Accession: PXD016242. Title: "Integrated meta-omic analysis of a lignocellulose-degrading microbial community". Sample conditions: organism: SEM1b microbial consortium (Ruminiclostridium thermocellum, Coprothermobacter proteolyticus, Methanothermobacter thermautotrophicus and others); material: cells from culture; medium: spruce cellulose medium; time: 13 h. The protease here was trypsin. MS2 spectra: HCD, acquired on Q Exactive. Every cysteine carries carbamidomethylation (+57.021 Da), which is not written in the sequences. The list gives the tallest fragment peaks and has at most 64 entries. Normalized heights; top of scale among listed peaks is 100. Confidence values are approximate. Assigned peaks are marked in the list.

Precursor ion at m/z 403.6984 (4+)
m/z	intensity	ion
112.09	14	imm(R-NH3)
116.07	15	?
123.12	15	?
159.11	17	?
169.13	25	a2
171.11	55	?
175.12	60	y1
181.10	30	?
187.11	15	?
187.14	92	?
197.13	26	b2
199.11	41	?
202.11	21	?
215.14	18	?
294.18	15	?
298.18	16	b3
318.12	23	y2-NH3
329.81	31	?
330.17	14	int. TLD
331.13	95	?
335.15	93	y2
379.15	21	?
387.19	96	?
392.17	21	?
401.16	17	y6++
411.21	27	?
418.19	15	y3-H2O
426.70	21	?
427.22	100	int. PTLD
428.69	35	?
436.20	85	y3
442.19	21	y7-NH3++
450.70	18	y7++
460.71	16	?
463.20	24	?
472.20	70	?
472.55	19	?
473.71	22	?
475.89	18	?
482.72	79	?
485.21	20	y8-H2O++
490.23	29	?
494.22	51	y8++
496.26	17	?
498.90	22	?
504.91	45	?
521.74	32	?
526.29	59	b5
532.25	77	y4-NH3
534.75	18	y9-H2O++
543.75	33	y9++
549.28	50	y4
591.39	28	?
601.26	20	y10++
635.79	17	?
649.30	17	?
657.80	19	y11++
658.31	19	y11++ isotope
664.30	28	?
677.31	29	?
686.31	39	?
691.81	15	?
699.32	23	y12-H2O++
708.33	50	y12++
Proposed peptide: VPTLDVSVVDLTCR and a calcium ion in place of two protons (+37.947 Da), position not fixed by the fragments
Posterior probability: 90%
Organism: Acetivibrio thermocellus; Measured neutral mass: 1610.764 Da